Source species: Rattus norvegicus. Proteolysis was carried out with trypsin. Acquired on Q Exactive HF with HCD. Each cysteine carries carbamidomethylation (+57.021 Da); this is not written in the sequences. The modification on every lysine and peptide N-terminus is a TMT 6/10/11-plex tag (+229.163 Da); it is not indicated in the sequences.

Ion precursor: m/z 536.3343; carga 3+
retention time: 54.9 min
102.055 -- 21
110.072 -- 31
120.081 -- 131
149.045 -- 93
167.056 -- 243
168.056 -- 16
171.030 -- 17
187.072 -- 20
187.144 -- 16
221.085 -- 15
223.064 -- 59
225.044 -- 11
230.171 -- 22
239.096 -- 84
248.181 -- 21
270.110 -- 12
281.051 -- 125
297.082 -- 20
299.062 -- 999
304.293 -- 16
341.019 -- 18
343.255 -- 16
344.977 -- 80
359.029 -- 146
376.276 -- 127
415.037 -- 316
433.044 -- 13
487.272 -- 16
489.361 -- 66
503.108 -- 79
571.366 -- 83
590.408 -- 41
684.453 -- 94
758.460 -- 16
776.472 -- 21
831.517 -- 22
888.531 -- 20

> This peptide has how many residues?
Residue count: 10.

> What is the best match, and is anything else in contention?
1. LLDLFGETLK | 99%

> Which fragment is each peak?
y1 +K = 376.28; y2 +L = 489.36; y3 +T = 590.41; y5 +GE = 776.47; b1 +L = 343.26; b3 +LD = 571.37; b4 +L = 684.45; b5 +F = 831.52; y5-H2O = 758.46; imm. E = 102.06; imm. F = 120.08; whole tag = 230.17

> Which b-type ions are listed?
b1, b3, b4 and b5.

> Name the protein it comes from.
Pericentrin (Pcnt, A0ABK0LT86), residues 941 to 950 (not unique: other genes encoding it, 1).

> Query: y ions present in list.
y1, y2, y3 and y5.